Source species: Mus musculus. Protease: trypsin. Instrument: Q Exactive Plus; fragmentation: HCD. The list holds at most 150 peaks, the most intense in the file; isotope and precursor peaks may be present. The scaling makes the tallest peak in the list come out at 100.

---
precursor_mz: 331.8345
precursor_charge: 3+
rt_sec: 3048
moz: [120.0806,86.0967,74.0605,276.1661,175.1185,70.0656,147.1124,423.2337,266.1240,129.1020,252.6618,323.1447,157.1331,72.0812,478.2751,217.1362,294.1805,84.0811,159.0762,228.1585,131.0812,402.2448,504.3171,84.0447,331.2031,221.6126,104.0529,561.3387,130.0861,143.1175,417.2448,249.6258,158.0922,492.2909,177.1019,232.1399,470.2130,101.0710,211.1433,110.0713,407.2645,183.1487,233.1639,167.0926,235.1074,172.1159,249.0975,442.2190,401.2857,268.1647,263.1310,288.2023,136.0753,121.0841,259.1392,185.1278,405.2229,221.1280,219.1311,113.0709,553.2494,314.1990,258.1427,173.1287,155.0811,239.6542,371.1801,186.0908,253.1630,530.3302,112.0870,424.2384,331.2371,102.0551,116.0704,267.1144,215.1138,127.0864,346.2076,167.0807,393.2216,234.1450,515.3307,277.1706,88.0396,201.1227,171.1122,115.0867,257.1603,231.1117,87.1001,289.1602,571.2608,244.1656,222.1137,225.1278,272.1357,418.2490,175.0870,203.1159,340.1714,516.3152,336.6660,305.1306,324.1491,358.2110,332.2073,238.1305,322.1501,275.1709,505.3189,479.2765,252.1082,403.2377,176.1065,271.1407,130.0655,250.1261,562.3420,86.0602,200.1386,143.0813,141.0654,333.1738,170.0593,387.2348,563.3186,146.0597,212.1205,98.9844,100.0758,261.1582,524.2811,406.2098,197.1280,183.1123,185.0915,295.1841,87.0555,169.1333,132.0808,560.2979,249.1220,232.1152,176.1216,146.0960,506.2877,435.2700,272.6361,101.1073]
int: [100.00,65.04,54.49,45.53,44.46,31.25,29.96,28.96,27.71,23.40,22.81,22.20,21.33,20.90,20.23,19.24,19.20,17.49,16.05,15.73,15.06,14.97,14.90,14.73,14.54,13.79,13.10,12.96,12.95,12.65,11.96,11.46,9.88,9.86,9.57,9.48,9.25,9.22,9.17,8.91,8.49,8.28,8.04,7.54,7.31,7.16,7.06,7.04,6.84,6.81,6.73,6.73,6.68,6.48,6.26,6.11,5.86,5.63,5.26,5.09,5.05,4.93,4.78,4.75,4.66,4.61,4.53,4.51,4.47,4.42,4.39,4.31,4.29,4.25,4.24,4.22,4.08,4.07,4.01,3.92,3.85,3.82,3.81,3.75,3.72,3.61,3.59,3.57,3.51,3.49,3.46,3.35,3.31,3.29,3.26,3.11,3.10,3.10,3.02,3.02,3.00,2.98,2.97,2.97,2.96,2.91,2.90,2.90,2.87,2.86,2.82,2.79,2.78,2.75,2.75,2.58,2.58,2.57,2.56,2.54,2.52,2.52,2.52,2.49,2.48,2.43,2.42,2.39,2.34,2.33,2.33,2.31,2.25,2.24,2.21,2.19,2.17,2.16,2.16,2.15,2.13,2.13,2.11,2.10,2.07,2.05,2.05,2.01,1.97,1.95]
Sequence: (cam)-AHGFTFTR
Confidence: possible, 45%
Other candidates: AH(cam)GFTFTR (unlikely, 30%)
The doubt is over which residue is modified.
Observed mass: 992.482 Da
What each peak is for the leading candidate:
175.12 → y1
276.17 → y2
423.23 → y3
212.12 → y3^2
524.28 → y4
266.12 → b2
323.14 → b3
470.21 → b4
571.26 → b5
158.09 → y1-NH3
259.14 → y2-NH3
405.22 → y3-H2O
406.21 → y3-NH3
203.12 → y3-H2O^2
553.25 → b5-H2O
101.07 → a1
238.13 → a2
442.22 → a4
74.06 → imm. T
110.07 → imm. H
112.09 → imm. R-NH3
120.08 → imm. F
121.08 → imm. F isotope
176.12 → y1 isotope
277.17 → y2 isotope
324.15 → b3 isotope
424.24 → y3 isotope